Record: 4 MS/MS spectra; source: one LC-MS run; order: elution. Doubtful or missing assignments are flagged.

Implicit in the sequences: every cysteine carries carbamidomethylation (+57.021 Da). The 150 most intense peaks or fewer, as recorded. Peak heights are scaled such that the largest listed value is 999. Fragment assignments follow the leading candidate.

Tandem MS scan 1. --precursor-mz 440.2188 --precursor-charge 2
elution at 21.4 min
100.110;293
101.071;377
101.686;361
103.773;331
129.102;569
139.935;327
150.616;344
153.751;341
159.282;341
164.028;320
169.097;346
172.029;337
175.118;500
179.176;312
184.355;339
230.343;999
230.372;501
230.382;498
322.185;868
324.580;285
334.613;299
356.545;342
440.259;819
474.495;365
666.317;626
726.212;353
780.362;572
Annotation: 175.118 (y1 +R), 322.185 (y2 +F), 666.317 (y5 +TQD), 780.362 (y6 +N), 101.071 (imm. Q)
Likeliest peptide: VNTQDFR
Assignment confidence: 70%
Lower-ranked matches: none

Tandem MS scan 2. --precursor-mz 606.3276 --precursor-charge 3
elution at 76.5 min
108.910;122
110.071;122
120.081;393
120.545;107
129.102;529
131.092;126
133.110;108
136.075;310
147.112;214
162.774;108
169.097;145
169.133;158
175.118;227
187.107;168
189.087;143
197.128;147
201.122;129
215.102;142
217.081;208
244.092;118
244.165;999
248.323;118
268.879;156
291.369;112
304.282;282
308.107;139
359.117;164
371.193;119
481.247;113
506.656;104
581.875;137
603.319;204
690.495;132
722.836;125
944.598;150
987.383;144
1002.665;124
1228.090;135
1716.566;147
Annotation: none
Likeliest peptide: no confident match

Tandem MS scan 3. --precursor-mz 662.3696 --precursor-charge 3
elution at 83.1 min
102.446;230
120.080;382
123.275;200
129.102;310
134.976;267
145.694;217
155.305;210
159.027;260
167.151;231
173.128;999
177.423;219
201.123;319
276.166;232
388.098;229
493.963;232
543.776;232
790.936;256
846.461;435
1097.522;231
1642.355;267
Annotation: none
Likeliest peptide: none found

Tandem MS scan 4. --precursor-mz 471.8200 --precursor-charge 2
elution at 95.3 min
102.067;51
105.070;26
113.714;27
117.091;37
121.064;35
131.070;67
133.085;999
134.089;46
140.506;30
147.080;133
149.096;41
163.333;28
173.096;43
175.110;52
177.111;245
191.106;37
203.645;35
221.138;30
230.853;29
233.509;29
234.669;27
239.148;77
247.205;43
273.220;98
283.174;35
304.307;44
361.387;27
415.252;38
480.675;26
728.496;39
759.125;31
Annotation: 728.496 (y7)
Likeliest peptide: TIAIGKVLK
Assignment confidence: 45%
Lower-ranked matches: none

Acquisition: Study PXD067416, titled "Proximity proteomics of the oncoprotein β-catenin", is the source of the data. Biological source: Homo sapiens. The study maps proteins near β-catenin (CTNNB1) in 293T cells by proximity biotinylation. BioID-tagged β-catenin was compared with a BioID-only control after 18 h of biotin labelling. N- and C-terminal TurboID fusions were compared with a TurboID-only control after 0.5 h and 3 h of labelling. The enzyme used for digestion was trypsin. Acquired on LTQ Orbitrap Velos with HCD.